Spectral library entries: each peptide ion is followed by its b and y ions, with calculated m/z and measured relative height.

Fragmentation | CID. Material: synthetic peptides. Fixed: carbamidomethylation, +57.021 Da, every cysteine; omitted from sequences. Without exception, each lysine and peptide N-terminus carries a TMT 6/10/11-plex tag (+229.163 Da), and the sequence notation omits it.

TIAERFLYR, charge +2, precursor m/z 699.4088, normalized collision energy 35
331.22 20 b1
338.18 7 y2
377.72 3 y5(2+)
444.30 17 b2
451.27 7 y3
474.28 7 b6(2+)
515.34 17 b3
530.82 13 b7(2+)
534.30 3 y8(2+)
598.33 53 y4
612.35 40 b8(2+)
644.38 100 b4
754.44 80 y5
800.48 13 b5
947.55 7 b6
954.52 10 y7
1060.64 13 b7
1067.60 10 y8
1223.70 93 b8

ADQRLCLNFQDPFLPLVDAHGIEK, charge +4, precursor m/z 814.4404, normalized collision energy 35
301.21 3 b1
376.28 28 y1
407.24 25 b5(2+)
416.23 43 b2
442.26 20 y6(2+)
487.26 5 b6(2+)
499.78 5 y7(2+)
505.32 42 y2
523.31 2 y12(3+)
543.80 3 b7(2+)
544.29 3 b3
549.31 6 y8(2+)
555.66 3 y13(3+)
594.00 3 y14(3+)
600.82 9 b8(2+)
605.85 3 y9(2+)
618.40 29 y3
636.69 2 y15(3+)
654.38 46 y10(2+)
674.36 12 b9(2+)
675.42 100 y4
685.71 5 y16(3+)
700.39 2 b4
710.92 9 y11(2+)
723.72 3 y17(3+)
738.38 12 b10(2+)
761.42 8 y18(3+)
784.46 6 y12(2+)
795.90 89 b11(2+)
832.98 66 y13(2+)
844.42 3 b12(2+)
852.46 5 y20(3+)
860.78 12 b20(3+)
879.79 55 b21(3+)
883.52 11 y6
890.50 8 y14(2+)
904.49 6 y21(3+)
917.96 48 b13(2+)
947.18 71 y22(3+)
954.53 5 y15(2+)
960.50 29 b23(3+)
973.51 5 b6
974.50 98 b14(2+)
985.52 8 y23(3+)
998.55 20 y7
1028.06 11 y16(2+)
1079.57 20 b16(2+)
1085.08 3 y17(2+)
1086.59 3 b7
1097.62 6 y8
1129.10 11 b17(2+)
1141.62 3 y18(2+)
1186.62 57 b18(2+)
1210.70 2 y9
1222.14 48 b19(2+)
1290.67 3 b20(2+)
1307.75 11 y10
1590.79 11 b11
1947.99 2 b14

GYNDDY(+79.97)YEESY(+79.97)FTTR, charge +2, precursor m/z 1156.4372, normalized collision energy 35
377.21 13 y3
450.26 15 b2
492.20 1 y7(2+)
524.28 18 y4
556.72 5 y8(2+)
564.30 22 b3
638.25 6 y9(2+)
679.32 80 b4
759.76 6 y10(2+)
767.31 17 y5
794.35 100 b5
817.28 5 y11(2+)
854.34 67 y6
874.79 26 y12(2+)
931.81 21 y13(2+)
983.39 13 y7
1013.35 9 y14(2+)
1037.38 25 b6
1112.43 87 y8
1200.44 17 b7
1275.49 44 y9
1329.49 46 b8
1458.53 39 b9
1518.52 65 y10
1545.56 9 b10
1633.55 55 y11
1748.58 7 y12
1788.59 3 b11
1862.62 10 y13
1935.66 23 b12

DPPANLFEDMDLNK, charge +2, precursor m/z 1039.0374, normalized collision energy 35
345.20 20 b1
376.28 6 y1
442.25 1 b2
490.32 4 y2
603.40 22 y3
610.34 2 b4
718.43 4 y4
724.38 5 b5
769.89 1 y11(2+)
818.42 2 y12(2+)
837.47 5 b6
849.47 23 y5
866.94 100 y13(2+)
964.50 8 y6
984.54 4 b7
1093.54 7 y7
1113.58 5 b8
1228.60 15 b9
1240.61 12 y8
1353.69 5 y9
1359.65 2 b10
1467.74 4 y10
1474.67 16 b11
1538.77 4 y11
1587.76 2 b12
1635.82 3 y12
1701.80 2 b13
1732.88 41 y13